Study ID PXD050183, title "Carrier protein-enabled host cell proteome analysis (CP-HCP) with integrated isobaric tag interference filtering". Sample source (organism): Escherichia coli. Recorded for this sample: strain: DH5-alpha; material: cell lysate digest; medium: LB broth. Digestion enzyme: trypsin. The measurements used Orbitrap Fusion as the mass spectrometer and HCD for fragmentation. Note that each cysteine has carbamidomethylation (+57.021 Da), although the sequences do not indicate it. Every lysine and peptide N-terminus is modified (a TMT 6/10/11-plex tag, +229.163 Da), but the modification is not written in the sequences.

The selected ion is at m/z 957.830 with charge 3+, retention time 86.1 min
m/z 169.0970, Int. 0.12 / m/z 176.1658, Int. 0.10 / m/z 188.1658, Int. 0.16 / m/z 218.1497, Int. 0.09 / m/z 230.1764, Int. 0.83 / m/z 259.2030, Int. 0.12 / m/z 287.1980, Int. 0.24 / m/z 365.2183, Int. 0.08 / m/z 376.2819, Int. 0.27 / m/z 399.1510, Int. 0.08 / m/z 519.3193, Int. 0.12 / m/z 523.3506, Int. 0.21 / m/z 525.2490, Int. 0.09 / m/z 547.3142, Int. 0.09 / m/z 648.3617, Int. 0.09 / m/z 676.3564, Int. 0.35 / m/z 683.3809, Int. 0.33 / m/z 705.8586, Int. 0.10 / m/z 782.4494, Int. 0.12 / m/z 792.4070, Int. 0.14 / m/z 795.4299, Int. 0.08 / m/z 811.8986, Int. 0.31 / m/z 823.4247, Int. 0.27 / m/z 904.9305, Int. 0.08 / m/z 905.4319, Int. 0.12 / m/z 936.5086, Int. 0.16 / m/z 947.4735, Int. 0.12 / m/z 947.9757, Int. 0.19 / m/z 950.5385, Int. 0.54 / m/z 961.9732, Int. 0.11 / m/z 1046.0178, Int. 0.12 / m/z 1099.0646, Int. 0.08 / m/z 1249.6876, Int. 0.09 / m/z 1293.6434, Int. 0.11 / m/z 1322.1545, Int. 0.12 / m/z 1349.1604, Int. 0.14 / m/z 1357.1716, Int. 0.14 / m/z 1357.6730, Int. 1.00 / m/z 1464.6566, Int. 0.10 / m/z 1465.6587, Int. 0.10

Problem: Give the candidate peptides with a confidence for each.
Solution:
* GPYEFICTGRPDEGIPAVCFK	confident, 99%

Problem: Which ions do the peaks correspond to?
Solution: 259.2030 a1 | 287.1980 b1 | 376.2819 y1 | 399.1510 internal-PDEG | 519.3193 a3 | 523.3506 y2 | 547.3142 b3 | 648.3617 a4 | 676.3564 b4 | 683.3809 y3 | 705.8586 b10^2 | 782.4494 y4 | 795.4299 a5 | 811.8986 b12^2 | 823.4247 b5 | 904.9305 b14^2 | 905.4319 b14^2 iso1 | 936.5086 b6 | 950.5385 y6 | 1249.6876 y9

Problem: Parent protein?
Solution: Glutamate decarboxylase alpha (gadA, P58228), residues 361 to 381 (not unique: other genes encoding it, 1).

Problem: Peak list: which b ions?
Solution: b1, b3, b4, b5, b6, b10, b12 and b14.

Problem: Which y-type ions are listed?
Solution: y1, y2, y3, y4, y6 and y9.

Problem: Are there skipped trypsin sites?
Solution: None present.